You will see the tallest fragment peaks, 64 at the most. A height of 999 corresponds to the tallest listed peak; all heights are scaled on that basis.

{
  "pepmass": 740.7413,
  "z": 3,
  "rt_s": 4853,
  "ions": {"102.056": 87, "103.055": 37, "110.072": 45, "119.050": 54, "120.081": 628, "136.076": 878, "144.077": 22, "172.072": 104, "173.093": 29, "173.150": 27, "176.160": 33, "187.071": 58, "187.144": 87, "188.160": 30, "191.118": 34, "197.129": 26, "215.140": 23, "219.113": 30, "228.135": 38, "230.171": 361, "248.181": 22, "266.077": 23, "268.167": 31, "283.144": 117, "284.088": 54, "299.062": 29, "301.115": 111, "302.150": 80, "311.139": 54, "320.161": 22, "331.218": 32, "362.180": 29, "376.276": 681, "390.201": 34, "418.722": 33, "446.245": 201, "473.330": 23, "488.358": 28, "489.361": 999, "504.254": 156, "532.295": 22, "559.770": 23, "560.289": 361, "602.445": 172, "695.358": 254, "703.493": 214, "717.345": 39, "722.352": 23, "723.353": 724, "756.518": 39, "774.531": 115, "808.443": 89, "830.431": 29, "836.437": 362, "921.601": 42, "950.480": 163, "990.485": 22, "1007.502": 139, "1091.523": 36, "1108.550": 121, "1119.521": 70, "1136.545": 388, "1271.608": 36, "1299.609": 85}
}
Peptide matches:
  [+229.1629]-TDNYINGEYFATIIK[+229.1629] | 0.99
Elemental formula: C97[13C]8H160N20[15N]2O30
Monoisotopic mass: 2219.1880 Da
Matched intensity: 90%
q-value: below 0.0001
From protein: AMP deaminase 1 (Ampd1, Q3V1D3)
Location: 392-406
Order not shown by the fragments: none
Annotated peaks: y1 = 376.276; y2 = 489.361; y3 = 602.445; y4 = 703.493; y5 = 774.531; y6 = 921.601; b1 = 331.218; b2 = 446.245; b3 = 560.289; b4 = 723.353; b5 = 836.437; b6 = 950.480; b7 = 1007.502; b8 = 1136.545; b9 = 1299.609; y5-H2O = 756.518; b8-NH3 = 1119.521; a3 = 532.295; a4 = 695.358; a5 = 808.443; a8 = 1108.550; a9 = 1271.608; internal NG-CO = 144.077; internal NG = 172.072; internal AT = 173.093; internal GE = 187.071; internal TI-CO = 187.144; internal FA-CO = 191.118; internal TI-H2O = 197.129; internal TI = 215.140; internal FA = 219.113; internal IN = 228.135; internal YF-CO = 283.144; internal NGE = 301.115; internal FAT-H2O = 302.150; internal YF = 311.139; internal FAT = 320.161; E immonium = 102.056; F immonium = 120.081; Y immonium = 136.076; intact tag = 230.171

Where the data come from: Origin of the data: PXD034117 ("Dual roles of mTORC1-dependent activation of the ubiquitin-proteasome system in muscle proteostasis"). The material is from Mus musculus. Sample conditions: material: skeletal muscle. Peptides were produced with trypsin as the protease. The data come from Q Exactive HF.